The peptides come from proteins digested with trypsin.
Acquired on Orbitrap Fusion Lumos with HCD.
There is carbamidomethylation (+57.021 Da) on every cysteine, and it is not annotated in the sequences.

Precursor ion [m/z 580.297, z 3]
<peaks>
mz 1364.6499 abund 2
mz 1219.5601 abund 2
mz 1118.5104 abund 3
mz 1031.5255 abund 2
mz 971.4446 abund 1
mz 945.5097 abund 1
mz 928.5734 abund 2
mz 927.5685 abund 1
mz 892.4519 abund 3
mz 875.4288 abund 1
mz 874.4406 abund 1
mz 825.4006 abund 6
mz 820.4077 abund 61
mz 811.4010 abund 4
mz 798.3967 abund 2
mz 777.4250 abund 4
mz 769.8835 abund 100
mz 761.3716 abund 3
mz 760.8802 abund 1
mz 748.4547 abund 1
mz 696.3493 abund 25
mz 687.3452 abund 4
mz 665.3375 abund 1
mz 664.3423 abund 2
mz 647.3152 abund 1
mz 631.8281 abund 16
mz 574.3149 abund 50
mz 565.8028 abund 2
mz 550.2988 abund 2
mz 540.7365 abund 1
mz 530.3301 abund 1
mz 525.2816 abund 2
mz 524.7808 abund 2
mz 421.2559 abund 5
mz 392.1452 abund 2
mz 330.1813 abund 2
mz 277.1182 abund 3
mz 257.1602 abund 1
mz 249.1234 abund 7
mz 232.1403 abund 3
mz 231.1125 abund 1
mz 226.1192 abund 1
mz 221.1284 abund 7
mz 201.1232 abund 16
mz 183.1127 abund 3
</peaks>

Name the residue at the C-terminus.
It is arginine (R).

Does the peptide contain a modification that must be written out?
No, none to report.

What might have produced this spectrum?
VTFEDVRDLNEFVR 99%

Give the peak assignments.
ion	m/z
y3	421.26
y4	550.30
y5	664.34
y6	777.43
y7	892.45
y8^2	524.78
y9^2	574.31
y10^2	631.83
y11^2	696.35
y12^2	769.88
y13^2	820.41
b2	201.12
y2-17	257.16
y5-17	647.32
y7-18	874.44
y7-17	875.43
y8-17	1031.53
y9-17^2	565.80
y11-18^2	687.35
y12-18^2	760.88
y12-17^2	761.37
y13-18^2	811.40
b2-18	183.11
b3-18	330.18
int(TF-28)	221.13
int(TF-18)	231.11
int(TF)	249.12
int(FE)	277.12
int(FED)	392.15
y8^2 iso1	525.28

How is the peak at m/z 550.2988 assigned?
The ion observed at m/z 550.2988 is y4. It represents the last 4 residues (EFVR), charge 1+.

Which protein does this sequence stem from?
Altered inheritance of mitochondria protein 24, mitochondrial (CTHT_0050020, G0SBE8, Chaetomium thermophilum), residues 360 to 373.

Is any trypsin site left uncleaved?
1, C-terminal to R7.